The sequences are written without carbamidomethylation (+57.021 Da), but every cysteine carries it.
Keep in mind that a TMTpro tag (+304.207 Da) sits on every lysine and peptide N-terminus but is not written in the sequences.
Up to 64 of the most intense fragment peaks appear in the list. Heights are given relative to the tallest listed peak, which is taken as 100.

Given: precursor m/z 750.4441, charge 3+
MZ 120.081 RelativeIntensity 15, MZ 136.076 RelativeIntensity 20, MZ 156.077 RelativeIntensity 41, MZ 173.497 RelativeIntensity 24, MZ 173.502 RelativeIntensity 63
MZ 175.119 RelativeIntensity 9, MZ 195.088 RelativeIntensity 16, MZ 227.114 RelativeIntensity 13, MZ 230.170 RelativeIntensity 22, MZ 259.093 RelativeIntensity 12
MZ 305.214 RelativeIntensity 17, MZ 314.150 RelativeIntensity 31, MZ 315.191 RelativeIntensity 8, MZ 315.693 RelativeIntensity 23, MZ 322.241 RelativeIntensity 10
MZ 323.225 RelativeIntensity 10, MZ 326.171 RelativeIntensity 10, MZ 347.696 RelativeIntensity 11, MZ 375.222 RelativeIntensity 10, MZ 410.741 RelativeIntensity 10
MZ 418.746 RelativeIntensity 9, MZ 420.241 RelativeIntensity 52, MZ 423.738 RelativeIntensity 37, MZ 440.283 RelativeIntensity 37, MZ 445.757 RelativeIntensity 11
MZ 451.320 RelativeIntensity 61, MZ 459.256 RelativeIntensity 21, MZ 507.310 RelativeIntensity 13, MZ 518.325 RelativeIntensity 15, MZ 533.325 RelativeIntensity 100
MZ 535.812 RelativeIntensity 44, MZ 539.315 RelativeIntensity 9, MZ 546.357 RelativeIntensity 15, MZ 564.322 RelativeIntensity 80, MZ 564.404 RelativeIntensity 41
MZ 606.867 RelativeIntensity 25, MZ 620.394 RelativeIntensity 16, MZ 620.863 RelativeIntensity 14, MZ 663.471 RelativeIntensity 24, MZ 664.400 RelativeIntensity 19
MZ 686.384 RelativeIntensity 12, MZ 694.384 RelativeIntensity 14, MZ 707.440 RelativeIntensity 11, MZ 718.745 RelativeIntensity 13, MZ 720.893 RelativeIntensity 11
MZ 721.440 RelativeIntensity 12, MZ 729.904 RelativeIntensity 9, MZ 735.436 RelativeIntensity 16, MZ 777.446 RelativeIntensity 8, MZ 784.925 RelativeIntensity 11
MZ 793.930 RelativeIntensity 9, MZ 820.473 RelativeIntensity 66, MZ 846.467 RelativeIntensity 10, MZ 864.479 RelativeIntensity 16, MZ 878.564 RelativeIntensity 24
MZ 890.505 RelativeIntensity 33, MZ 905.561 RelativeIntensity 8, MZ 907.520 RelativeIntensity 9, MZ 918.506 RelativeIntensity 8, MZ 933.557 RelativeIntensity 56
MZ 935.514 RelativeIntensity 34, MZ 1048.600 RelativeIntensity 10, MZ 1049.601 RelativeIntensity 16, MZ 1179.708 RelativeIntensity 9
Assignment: TTIEAIHGLMSQVIK
Assignment confidence: confident, 99%
Mods: only the fixed ones; Molecular formula: C88[13C]14H175N21[15N]4O28S; Precursor error: -0.2 ppm; Share of listed intensity explained: 37%; Cleavages seen: 12 of 14; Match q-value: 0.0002; Residues whose order the peaks leave open: T1-T2, E4-A5
Peak labels: 305.214 -> intact tag, 451.320 -> y1+, 507.310 -> b2+, 535.812 -> b7++, 564.322 -> b8++, 564.404 -> y2+, 620.394 -> b3+, 620.863 -> b9++, 663.471 -> y3+, 686.384 -> b10++, 720.893 -> b11-H2O++, 729.904 -> b11++, 784.925 -> b12-H2O++, 793.930 -> b12++, 820.473 -> b5+, 878.564 -> y5+, 905.561 -> a6+, 933.557 -> b6+, 1179.708 -> y8+

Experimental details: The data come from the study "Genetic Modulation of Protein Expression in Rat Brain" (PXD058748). The sample was sourced from Rattus norvegicus. Whole brain lysed in urea, Lys-C and trypsin digestion, 11-plex or 16-plex TMT labelling, offline basic reversed-phase fractionation, acidic LC-MS/MS on Orbitrap Fusion. Recorded for this sample: material: whole brain. Digestion enzyme: trypsin. MS/MS on Orbitrap Fusion, fragmentation by HCD.